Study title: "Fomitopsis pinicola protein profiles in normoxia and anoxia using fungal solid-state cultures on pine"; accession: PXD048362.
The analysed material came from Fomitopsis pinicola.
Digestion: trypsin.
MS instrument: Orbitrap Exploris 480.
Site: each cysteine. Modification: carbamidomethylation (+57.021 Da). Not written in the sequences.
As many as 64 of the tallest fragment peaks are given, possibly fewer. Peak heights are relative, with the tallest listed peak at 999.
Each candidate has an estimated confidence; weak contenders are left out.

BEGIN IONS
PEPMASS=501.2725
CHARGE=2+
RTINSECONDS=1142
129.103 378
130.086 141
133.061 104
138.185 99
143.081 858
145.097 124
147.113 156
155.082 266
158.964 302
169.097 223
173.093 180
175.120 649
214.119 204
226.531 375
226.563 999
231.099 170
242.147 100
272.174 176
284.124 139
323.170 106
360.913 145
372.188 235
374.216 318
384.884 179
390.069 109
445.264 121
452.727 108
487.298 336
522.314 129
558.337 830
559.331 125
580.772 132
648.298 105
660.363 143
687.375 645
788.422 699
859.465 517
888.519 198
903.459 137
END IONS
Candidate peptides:
1. AAATEALAQR - 0.99
Modified residues: none
Chemical formula: C41H72N14O15
Explained intensity: 53%
Bond coverage: 7 of 9
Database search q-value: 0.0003
Protein: Uncharacterized protein (FOMPIDRAFT_97285, S8ECV4)
Location: 2055-2064
Identified fragments: 175.120 [y_1], 374.216 [y_3], 487.298 [y_4], 558.337 [y_5], 687.375 [y_6], 788.422 [y_7], 859.465 [y_8], 143.081 [b_2], 214.119 [b_3], 145.097 [int. AT-CO], 155.082 [int. AT-H2O], 173.093 [int. AT], 231.099 [int. TE]